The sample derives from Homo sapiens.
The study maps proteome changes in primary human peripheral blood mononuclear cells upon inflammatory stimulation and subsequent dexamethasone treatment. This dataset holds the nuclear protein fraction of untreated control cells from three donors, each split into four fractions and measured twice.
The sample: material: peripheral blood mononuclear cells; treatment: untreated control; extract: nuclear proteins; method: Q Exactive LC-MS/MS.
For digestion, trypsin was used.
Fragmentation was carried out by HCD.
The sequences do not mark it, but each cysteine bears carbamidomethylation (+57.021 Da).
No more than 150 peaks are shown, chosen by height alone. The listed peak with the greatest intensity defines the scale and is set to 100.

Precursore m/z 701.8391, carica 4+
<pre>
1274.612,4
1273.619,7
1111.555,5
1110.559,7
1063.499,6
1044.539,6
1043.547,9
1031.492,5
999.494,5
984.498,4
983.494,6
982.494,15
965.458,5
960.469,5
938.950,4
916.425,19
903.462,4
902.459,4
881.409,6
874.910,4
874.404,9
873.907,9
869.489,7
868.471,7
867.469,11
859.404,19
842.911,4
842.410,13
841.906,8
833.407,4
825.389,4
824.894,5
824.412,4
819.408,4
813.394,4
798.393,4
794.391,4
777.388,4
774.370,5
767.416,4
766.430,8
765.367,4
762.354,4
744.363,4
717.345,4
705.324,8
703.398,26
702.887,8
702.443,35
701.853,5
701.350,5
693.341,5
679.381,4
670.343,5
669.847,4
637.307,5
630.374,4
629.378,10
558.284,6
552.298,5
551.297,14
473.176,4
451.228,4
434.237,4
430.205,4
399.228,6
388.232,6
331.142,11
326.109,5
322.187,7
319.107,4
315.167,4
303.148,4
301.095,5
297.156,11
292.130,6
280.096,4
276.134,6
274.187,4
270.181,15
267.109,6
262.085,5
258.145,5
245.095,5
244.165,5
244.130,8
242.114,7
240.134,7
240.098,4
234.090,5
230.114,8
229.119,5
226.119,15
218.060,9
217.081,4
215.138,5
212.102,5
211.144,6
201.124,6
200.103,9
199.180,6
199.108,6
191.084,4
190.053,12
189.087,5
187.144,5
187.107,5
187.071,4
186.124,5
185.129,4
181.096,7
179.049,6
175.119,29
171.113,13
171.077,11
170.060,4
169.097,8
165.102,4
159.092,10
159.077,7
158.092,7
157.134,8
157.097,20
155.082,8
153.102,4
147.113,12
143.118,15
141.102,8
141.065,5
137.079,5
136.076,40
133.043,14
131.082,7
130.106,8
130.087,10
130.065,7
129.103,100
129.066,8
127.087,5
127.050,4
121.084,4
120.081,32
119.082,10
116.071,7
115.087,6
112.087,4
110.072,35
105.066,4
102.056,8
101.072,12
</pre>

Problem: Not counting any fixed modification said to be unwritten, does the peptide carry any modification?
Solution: Yes, it is modified: oxidation on M13.

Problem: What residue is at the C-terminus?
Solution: Arginine, i.e. R.

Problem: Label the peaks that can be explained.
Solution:
175.119 y1
274.187 y2
388.232 y3
551.297 y4
679.381 y5
766.430 y6
867.469 y7
434.237 y7(2+)
982.494 y8
1110.559 y9
1273.619 y10
637.307 y10(2+)
873.907 y14(2+)
157.097 b2
744.363 b8
1063.499 b20(2+)
158.092 y1-NH3
965.458 y8-NH3
841.906 y14-CH4SO(2+)
693.341 b14-H2O(2+)
129.103 a2
240.134 VGT-H2O internal
258.145 VGT internal
301.095 GTC-H2O internal
315.167 ADK internal
319.107 GTC internal
331.142 CGI internal
101.072 imm(Q)
112.087 imm(R-NH3)
133.043 imm(C(cam))
136.076 imm(Y)
130.106 a2 M+1
137.079 imm(Y) M+1
552.298 y4 M+1
842.410 y14-CH4SO(2+) M+1
842.911 y14-CH4SO(2+) M+2
868.471 y7 M+1
874.404 y14(2+) M+1
874.910 y14(2+) M+2
983.494 y8 M+1
984.498 y8 M+2
1111.555 y9 M+1
1274.612 y10 M+1

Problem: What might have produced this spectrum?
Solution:
1. VGVGTCGIADKPM[Oxidation]TQYQDTSKYNVR (prob. 99%)

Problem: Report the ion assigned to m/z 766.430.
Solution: The identity of the m/z 766.430 peak is y6: the last 6 residues (SKYNVR), charge 1+.

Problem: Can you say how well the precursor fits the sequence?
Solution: Calc. m/z 701.8390, error +0.1 ppm.